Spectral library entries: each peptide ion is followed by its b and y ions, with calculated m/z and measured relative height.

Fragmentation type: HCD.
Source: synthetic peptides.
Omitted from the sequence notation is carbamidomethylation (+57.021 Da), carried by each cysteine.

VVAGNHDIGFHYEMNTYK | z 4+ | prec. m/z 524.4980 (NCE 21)
[199.1441] 12 <b2>
[609.2703] 4 <y15(3+)>
[632.9493] 100 <y16(3+)>
[665.9721] 19 <y17(3+)>
[701.8267] 1 <y11(2+)>

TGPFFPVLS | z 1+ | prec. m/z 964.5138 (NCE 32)
[159.0764] 1 <b2>
[219.1339] 21 <y2>
[256.1292] 20 <b3>
[318.2024] 4 <y3>
[403.1976] 32 <b4>
[415.2551] 100 <y4>
[550.2660] 48 <b5>
[562.3235] 24 <y5>
[647.3188] 12 <b6>
[746.3872] 11 <b7>
[806.4447] 6 <y7>
[859.4713] 8 <b8>

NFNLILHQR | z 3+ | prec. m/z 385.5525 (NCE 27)
[175.1190] 20 <y1>
[220.6219] 49 <y3(2+)>
[262.1186] 26 <b2>
[277.1639] 99 <y4(2+)>
[303.1775] 37 <y2>
[333.7059] 39 <y5(2+)>
[376.1616] 4 <b3>
[390.2480] 40 <y6(2+)>
[440.2365] 72 <y3>
[447.2694] 22 <y7(2+)>
[489.2456] 2 <b4>
[520.8036] 9 <y8(2+)>
[553.3205] 100 <y4>
[666.4045] 56 <y5>
[779.4886] 12 <y6>

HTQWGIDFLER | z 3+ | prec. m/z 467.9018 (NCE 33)
[175.1190] 26 <y1>
[239.1139] 15 <b2>
[277.1295] 2 <b4(2+)>
[282.6606] 3 <y4(2+)>
[304.1616] 20 <y2>
[305.6403] 6 <b5(2+)>
[367.1725] 11 <b3>
[417.2456] 42 <y3>
[553.2518] 6 <b4>
[564.3140] 56 <y4>
[610.2732] 60 <b5>
[679.3409] 100 <y5>
[723.3573] 4 <b6>
[792.4250] 10 <y6>
[838.3842] 7 <b7>
[849.4465] 7 <y7>

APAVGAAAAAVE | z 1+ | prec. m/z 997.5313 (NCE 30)
[169.0972] 20 <b2>
[240.1343] 21 <b3>
[247.1288] 2 <y2>
[339.2027] 26 <b4>
[396.2242] 58 <b5>
[467.2613] 82 <b6>
[538.2984] 100 <b7>
[609.3355] 96 <b8>
[680.3726] 88 <b9>
[751.4097] 55 <b10>
[850.4781] 18 <b11>

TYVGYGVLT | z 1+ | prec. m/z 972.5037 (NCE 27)
[233.1496] 15 <y2>
[265.1183] 51 <b2>
[364.1867] 31 <b3>
[421.2082] 52 <b4>
[552.3028] 11 <y5>
[584.2715] 25 <b5>
[609.3243] 18 <y6>
[641.2930] 80 <b6>
[708.3926] 28 <y7>
[740.3614] 100 <b7>
[853.4454] 40 <b8>

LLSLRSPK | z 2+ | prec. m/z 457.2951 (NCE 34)
[147.1128] 4 <y1>
[227.1754] 9 <b2>
[244.1656] 4 <y2>
[314.2074] 2 <b3>
[331.1976] 2 <y3>
[344.2110] 6 <y6(2+)>
[400.7531] 14 <y7(2+)>
[487.2987] 3 <y4>
[583.3926] 2 <b5>
[600.3828] 8 <y5>
[687.4148] 100 <y6>
[800.4988] 28 <y7>

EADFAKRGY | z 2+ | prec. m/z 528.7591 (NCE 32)
[182.0812] 18 <y1>
[201.0870] 17 <b2>
[239.1026] 3 <y2>
[297.6715] 6 <y5(2+)>
[316.1139] 13 <b3>
[371.2057] 46 <y6(2+)>
[395.2037] 23 <y3>
[409.7114] 1 <b7(2+)>
[428.7192] 37 <y7(2+)>
[438.2221] 27 <b8(2+)>
[463.1823] 2 <b4>
[464.2378] 35 <y8(2+)>
[523.2987] 56 <y4>
[594.3358] 100 <y5>
[741.4042] 53 <y6>
[856.4312] 62 <y7>
[875.4370] 3 <b8>
[927.4683] 7 <y8>

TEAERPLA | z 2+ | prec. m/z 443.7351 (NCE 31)
[203.1390] 4 <y2>
[231.0975] 21 <b2>
[294.1428] 2 <b5(2+)>
[300.1918] 8 <y3>
[456.2929] 8 <y4>
[585.3355] 17 <y5>
[587.2784] 2 <b5>
[656.3726] 100 <y6>
[785.4152] 15 <y7>

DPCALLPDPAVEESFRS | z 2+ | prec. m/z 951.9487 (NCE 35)
[213.0870] 7 <b2>
[262.1510] 1 <y2>
[373.1176] 34 <b3>
[409.2194] 2 <y3>
[444.1548] 77 <b4>
[496.2514] 8 <y4>
[511.2511] 3 <y9(2+)>
[557.2388] 81 <b5>
[617.2910] 2 <y11(2+)>
[625.2940] 13 <y5>
[670.3229] 30 <b6>
[673.8329] 2 <y12(2+)>
[754.3366] 6 <y6>
[853.4050] 3 <y7>
[924.4421] 2 <y8>
[1021.4949] 100 <y9>
[1136.5219] 3 <y10>
[1233.5746] 67 <y11>
[1346.6587] 12 <y12>
[1459.7427] 4 <y13>

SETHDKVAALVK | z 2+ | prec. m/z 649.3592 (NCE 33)
[147.1128] 100 <y1>
[217.0819] 26 <b2>
[246.1812] 41 <y2>
[359.2653] 14 <y3>
[434.7116] 12 <b8(2+)>
[455.1885] 14 <b4>
[470.2302] 27 <b9(2+)>
[490.7980] 34 <y9(2+)>
[501.3395] 16 <y5>
[526.7722] 40 <b10(2+)>
[541.3218] 74 <y10(2+)>
[570.2155] 24 <b5>
[698.3104] 21 <b6>
[728.5029] 23 <y7>
[797.3788] 21 <b7>
[843.5298] 39 <y8>
[868.4159] 25 <b8>
[939.4531] 49 <b9>
[980.5887] 21 <y9>
[1052.5371] 56 <b10>
[1151.6055] 24 <b11>

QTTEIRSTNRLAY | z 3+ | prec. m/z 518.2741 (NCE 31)
[182.0812] 57 <y1>
[230.1135] 4 <b2>
[253.1183] 7 <y2>
[490.7672] 33 <y8(2+)>
[547.3093] 100 <y9(2+)>
[611.8306] 48 <y10(2+)>
[636.3464] 7 <y5>
[662.3544] 76 <y11(2+)>
[712.8782] 22 <y12(2+)>
[824.4261] 4 <y7>

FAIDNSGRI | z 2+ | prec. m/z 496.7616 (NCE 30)
[132.1019] 7 <y1>
[219.1128] 41 <b2>
[661.3264] 2 <y6>
[774.4105] 100 <y7>
[845.4476] 40 <y8>
[861.4213] 2 <b8>